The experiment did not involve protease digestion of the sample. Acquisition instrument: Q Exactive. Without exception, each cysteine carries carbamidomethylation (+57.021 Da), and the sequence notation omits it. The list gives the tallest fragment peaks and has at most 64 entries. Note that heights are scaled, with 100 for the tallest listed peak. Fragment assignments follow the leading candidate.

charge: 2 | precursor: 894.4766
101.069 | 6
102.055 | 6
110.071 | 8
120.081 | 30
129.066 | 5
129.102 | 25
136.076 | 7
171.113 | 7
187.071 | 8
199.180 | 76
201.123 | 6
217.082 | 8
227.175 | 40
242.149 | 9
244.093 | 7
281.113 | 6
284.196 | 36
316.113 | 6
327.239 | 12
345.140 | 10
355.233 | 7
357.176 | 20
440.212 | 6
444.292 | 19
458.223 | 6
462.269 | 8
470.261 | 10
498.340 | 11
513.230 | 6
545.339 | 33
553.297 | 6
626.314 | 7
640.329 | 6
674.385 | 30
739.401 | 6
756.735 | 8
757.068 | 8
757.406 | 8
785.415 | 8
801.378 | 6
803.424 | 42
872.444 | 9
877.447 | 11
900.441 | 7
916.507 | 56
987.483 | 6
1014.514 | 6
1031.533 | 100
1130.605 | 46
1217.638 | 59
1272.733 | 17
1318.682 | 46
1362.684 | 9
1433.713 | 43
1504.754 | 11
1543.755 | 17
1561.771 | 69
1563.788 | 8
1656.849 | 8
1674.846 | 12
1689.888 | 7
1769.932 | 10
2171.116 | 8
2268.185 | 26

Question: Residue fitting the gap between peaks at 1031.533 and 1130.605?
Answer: Observed difference: 99.072. Matching residue: valine (V). Residue mass: 99.068.

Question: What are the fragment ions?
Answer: 102.055 = imm E | 129.066 = int(GA) | 171.113 = int(LG) | 187.071 = int(AD) | 199.180 = a2 | 217.082 = int(DT) | 227.175 = b2 | 242.149 = int(LGA) | 244.093 = int(GAD) | 284.196 = b3 | 327.239 = a4 | 345.140 = int(GADT) | 355.233 = b4 | 357.176 = int(LGAD) | 444.292 = y4 | 470.261 = b5 | 545.339 = y5 | 553.297 = b6-18 | 640.329 = b7-18 | 674.385 = y6 | 739.401 = b8-18 | 757.406 = b8 | 785.415 = y7-18 | 803.424 = y7 | 872.444 = b9 | 916.507 = y8 | 1014.514 = y9-17 | 1031.533 = y9 | 1130.605 = y10 | 1217.638 = y11 | 1318.682 = y12 | 1433.713 = y13 | 1504.754 = y14 | 1543.755 = y15-18 | 1561.771 = y15 | 1656.849 = b16 | 1674.846 = y16

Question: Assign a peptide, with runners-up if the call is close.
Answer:
* ILGADTSVDLEETGRVL: 0.99

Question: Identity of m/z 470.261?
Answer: That peak, m/z 470.261, is b5: the first 5 residues (ILGAD), charge 1+.

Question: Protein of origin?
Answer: ATP synthase F(1) complex subunit alpha, mitochondrial (Atp5f1a, Q03265), residues 59 to 75.

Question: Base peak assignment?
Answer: Assignment for m/z 1031.533: y9, i.e. the last 9 residues (DLEETGRVL), charge 1+.

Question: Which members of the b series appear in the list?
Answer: b2, b3, b4, b5, b8, b9 and b16.